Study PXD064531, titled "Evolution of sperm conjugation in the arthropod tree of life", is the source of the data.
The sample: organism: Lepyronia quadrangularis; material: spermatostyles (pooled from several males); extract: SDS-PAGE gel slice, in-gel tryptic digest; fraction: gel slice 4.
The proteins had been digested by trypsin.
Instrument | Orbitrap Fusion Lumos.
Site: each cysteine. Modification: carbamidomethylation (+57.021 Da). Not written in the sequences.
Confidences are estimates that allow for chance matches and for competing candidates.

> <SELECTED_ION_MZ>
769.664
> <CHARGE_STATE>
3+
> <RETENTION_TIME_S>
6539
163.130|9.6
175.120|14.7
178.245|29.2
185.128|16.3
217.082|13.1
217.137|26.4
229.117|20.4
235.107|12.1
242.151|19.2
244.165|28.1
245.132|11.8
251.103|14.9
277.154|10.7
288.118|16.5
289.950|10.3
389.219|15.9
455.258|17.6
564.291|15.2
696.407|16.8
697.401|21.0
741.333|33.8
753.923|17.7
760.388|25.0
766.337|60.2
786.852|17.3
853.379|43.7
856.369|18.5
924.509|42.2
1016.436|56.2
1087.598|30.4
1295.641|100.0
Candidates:
1. MLEFESYMLM[Oxidation]YSSDNQFR (50%)
2. MLEFESYM[Oxidation]LMYSSDNQFR (40%)
Localization is not certain.
What each peak is for the first candidate:
175.120 y1
217.137 a2
245.132 b2
564.291 y4
766.337 y6
853.379 y7
1016.436 y8